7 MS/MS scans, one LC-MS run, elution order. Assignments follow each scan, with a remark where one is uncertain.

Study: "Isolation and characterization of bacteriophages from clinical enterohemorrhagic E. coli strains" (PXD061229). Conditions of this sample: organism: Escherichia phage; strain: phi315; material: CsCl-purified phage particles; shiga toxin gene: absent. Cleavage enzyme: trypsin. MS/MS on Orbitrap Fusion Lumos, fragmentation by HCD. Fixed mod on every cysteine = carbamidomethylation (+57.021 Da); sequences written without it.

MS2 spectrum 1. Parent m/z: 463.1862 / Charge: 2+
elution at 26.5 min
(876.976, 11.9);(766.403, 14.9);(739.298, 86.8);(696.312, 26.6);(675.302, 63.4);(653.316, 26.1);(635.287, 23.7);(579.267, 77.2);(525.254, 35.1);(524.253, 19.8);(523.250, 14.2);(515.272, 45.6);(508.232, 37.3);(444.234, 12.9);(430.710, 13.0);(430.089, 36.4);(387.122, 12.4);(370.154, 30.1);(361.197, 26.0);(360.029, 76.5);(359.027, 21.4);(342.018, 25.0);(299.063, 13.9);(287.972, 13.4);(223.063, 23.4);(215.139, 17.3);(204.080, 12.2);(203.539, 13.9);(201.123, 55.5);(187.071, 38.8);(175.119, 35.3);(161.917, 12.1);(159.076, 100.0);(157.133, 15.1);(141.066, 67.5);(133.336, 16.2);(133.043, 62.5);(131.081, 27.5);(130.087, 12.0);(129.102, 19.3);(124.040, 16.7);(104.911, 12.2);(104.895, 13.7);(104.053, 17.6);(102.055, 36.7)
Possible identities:
1. GECAM(ox)WR [0.99]
Modifications: oxidation on M5
Monoisotopic mass: 924.3582 Da
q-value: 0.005
Assignments: 159.076 = a2, 739.298 = y5, 579.267 = y4, 675.302 = y5-CH4SO, 133.043 = immonium C(cam), 515.272 = y4-CH4SO, 187.071 = b2, 508.232 = y3, 102.055 = immonium E, 175.119 = y1, 370.154 = y5(2+), 361.197 = y2, 104.053 = immonium M, 444.234 = y3-CH4SO

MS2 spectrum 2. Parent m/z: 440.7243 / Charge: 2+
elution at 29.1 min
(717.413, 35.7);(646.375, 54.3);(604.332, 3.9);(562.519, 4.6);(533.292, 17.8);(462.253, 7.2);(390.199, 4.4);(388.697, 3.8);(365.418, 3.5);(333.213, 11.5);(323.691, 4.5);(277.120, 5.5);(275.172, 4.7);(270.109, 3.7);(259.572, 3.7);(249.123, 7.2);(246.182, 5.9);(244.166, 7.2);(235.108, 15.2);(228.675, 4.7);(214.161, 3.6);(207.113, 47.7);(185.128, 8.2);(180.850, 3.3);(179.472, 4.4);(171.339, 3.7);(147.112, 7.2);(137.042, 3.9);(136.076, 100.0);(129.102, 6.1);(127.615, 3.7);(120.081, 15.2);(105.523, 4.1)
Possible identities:
1. FEITDGAK [0.25]
Assignments: 120.081 = immonium F, 249.123 = a2, 147.112 = y1, 129.102 = y1-H2O, 277.120 = b2, 275.172 = y3, 390.199 = b3, 604.332 = y6

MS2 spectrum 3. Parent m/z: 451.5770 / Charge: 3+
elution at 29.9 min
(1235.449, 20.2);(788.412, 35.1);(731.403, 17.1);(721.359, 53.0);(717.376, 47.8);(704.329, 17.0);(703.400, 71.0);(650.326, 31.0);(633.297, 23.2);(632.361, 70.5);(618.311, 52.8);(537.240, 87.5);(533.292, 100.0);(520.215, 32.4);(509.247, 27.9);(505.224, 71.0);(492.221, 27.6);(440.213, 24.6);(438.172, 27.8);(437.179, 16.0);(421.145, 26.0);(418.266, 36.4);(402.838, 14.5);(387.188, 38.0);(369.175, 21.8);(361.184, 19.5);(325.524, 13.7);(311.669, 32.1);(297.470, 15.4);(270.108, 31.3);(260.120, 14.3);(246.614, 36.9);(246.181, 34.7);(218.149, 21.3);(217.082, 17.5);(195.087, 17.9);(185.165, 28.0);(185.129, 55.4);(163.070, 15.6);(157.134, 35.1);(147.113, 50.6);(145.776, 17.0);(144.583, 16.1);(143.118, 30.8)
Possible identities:
1. QDHGVIAVDTAVK [0.99]
Modifications: none
Monoisotopic mass: 1351.7096 Da
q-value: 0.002
Specificity: one end was not made by the enzyme
Assignments: 533.292 = y5, 537.240 = b5, 703.400 = y7, 632.361 = y6, 185.129 = internal-IA, 721.359 = b7, 147.113 = y1, 387.188 = internal-AVDT, 418.266 = y4, 157.134 = internal-IA-CO, 246.181 = y2, 520.215 = b5-NH3, 650.326 = b6, 509.247 = a5, 438.172 = b4, 421.145 = b4-NH3, 633.297 = b6-NH3, 361.184 = b7(2+), 195.087 = internal-HG, 217.082 = internal-DT, 704.329 = b7-NH3, 260.120 = b5-H2O(2+)

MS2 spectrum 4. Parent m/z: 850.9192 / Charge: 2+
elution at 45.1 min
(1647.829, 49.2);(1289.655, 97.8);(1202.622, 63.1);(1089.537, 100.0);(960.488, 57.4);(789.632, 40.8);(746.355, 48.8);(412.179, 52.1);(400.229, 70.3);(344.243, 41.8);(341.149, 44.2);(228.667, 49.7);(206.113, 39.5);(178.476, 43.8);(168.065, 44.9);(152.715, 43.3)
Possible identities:
1. PDAGASLETLSCVPGAR [0.70]
2. PDAGASLETISCVPGAR [0.20]
Assignments, assuming the first: 1089.537 = y10, 1289.655 = y12, 400.229 = y4, 1202.622 = y11, 960.488 = y9, 412.179 = b5, 746.355 = y7, 341.149 = b4

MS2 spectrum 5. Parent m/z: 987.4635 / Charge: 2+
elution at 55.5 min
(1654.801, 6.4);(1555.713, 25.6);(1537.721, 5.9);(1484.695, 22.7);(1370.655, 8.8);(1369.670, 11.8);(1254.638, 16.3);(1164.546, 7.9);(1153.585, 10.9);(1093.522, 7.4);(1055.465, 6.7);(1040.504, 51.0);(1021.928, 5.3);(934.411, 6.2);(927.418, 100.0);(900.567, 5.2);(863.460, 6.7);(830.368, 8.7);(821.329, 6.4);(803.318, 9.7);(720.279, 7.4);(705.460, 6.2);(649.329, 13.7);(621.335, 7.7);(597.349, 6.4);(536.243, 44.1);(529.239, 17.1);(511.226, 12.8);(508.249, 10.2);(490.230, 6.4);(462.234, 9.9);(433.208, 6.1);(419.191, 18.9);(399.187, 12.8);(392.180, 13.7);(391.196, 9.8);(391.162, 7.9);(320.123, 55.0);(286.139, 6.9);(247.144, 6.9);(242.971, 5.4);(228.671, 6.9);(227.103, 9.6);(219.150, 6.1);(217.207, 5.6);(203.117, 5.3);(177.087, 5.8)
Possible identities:
1. GDFVADDTILPTAEHPEF [0.99]
Modifications: none
Monoisotopic mass: 1972.9054 Da
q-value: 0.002
Specificity: one end was not made by the enzyme
Assignments: 927.418 = y8, 320.123 = b3, 1040.504 = y9, 536.243 = internal-PTAEH, 1555.713 = y14, 1484.695 = y13, 419.191 = b4, 529.239 = y4, 1254.638 = y11, 392.180 = y3, 399.187 = internal-PTAE, 511.226 = y4-H2O, 1369.670 = y12, 1153.585 = y10, 462.234 = a5, 391.196 = a4, 803.318 = b8-H2O, 227.103 = internal-PE, 830.368 = y7, 720.279 = b7, 247.144 = internal-FV, 286.139 = internal-VAD, 821.329 = b8, 1654.801 = y15, 490.230 = b5, 934.411 = b9, 219.150 = internal-FV-CO, 433.208 = internal-DFVA, 1537.721 = y14-H2O

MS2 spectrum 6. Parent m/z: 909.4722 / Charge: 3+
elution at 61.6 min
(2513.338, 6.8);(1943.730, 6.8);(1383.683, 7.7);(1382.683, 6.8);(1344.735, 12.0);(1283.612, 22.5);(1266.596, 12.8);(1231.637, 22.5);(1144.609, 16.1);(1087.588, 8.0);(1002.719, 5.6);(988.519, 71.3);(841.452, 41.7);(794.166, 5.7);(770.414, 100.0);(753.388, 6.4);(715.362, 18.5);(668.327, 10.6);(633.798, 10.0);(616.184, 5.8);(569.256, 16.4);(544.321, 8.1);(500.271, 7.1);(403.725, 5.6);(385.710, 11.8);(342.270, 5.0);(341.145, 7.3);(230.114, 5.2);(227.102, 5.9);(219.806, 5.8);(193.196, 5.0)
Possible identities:
1. AIDSLNTPENLDVLSGVFAPELQQR [0.90]
Modifications: none
Monoisotopic mass: 2725.3923 Da
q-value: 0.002
Specificity: one end was not made by the enzyme
Assignments: 770.414 = y6, 988.519 = y8, 841.452 = y7, 1231.637 = y11, 1283.612 = b12, 715.362 = b7, 569.256 = internal-PENLD, 1144.609 = y10, 1344.735 = y12, 385.710 = y6(2+), 668.327 = internal-PENLDV, 544.321 = y4, 1087.588 = y9, 1383.683 = b13 iso1, 341.145 = internal-PEN, 500.271 = b5, 1382.683 = b13, 753.388 = y6-NH3, 227.102 = internal-PE

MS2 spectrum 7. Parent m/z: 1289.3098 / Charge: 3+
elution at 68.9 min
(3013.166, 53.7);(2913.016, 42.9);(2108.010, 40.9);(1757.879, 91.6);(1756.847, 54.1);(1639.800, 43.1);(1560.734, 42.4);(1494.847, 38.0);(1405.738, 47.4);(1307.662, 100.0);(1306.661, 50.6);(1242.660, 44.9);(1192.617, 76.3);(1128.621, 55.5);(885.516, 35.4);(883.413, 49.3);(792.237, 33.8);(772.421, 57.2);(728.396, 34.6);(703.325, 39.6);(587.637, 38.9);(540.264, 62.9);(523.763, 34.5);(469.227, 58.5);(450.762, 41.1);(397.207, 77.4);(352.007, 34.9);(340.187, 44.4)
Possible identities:
1. IPEAVYVLTQDDDTPVPLEEAYVNPLVDWM(ox)LFR via the M+2 peak [0.85]
Modifications: oxidation on M30
Monoisotopic mass: 3862.9015 Da
Assignments: 1307.662 = y10 iso1, 397.207 = internal-PEAV, 1192.617 = y9, 540.264 = internal-PLEEA, 469.227 = internal-PLEE, 772.421 = b7, 1128.621 = y9-CH4SO, 1756.847 = b16, 1306.661 = y10, 883.413 = y6, 1405.738 = y11, 1242.660 = y10-CH4SO, 340.187 = b3, 1639.800 = y13, 1560.734 = b14, 2108.010 = y17, 703.325 = internal-PLEEAY, 885.516 = b8